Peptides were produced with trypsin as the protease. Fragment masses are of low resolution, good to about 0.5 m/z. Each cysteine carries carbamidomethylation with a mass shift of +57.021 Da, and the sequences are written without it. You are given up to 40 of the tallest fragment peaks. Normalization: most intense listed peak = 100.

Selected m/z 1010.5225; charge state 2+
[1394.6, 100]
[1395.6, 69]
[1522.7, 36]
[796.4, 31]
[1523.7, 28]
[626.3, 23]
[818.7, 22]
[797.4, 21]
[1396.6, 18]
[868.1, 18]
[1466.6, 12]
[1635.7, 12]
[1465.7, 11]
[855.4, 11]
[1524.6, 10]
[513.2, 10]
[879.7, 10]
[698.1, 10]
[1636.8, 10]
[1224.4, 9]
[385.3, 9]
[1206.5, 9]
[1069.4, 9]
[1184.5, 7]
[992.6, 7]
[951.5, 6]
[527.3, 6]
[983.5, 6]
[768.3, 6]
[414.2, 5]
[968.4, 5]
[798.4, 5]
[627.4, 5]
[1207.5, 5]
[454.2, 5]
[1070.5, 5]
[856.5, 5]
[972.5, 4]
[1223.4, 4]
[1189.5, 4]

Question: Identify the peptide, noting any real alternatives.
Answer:
#1 WVVIGAPLDTLSNAEGYSK, 0.99

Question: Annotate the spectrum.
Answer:
- 454.2: y4
- 768.3: y7
- 855.4: y8
- 968.4: y9
- 1069.4: y10
- 1184.5: y11
- 1394.6: y13
- 698.1: y13++
- 1465.7: y14
- 1522.7: y15
- 1635.7: y16
- 818.7: y16++
- 868.1: y17++
- 385.3: b3
- 626.3: b6
- 951.5: b9
- 527.3: a5
- 627.4: b6 isotope
- 856.5: y8 isotope
- 1070.5: y10 isotope
- 1395.6: y13 isotope
- 1466.6: y14 isotope
- 1523.7: y15 isotope
- 1636.8: y16 isotope

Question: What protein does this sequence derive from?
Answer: Integrin alpha first immunoglubulin-like domain-containing protein (A0A8W8MHK6), residues 69 to 87; it is shared, with other genes numbering 1.

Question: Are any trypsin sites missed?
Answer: None.

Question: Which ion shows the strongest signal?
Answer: The peak at m/z 1394.6 comes from y13, that is, the last 13 residues (PLDTLSNAEGYSK), charge 1+.

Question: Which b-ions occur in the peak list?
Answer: b3, b6 and b9.